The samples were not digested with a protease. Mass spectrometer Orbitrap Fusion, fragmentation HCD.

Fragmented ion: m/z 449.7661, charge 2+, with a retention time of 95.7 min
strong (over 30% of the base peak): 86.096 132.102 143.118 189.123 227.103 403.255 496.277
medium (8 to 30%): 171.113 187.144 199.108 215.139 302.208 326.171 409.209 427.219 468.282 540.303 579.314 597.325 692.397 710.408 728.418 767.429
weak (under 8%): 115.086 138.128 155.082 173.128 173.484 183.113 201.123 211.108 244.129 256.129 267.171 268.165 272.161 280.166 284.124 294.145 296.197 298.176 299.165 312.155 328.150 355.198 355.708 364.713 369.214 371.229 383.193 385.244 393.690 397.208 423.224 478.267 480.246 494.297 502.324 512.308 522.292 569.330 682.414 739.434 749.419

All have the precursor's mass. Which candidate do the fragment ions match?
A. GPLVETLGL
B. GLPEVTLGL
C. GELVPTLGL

B, i.e. GLPEVTLGL.

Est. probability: 0.99
Peak labels: [(86.096, "L/I immonium"), (132.102, "y1"), (143.118, "a2"), (171.113, "b2"), (173.128, "VT-CO internal"), (183.113, "VT-H2O internal"), (187.144, "TL-CO internal"), (189.123, "y2"), (199.108, "PE-CO internal"), (201.123, "VT internal"), (215.139, "TL internal"), (227.103, "PE internal"), (268.165, "b3"), (272.161, "TLG internal"), (302.208, "y3"), (326.171, "PEV internal"), (369.214, "a4"), (371.229, "VTLG internal"), (385.244, "y4-H2O"), (397.208, "b4"), (403.255, "y4"), (427.219, "PEVT internal"), (468.282, "a5"), (478.267, "b5-H2O"), (496.277, "b5"), (502.324, "y5"), (540.303, "PEVTL internal"), (569.330, "a6"), (579.314, "b6-H2O"), (597.325, "b6"), (682.414, "a7"), (692.397, "b7-H2O"), (710.408, "b7"), (728.418, "y7"), (739.434, "a8"), (749.419, "b8-H2O"), (767.429, "b8")]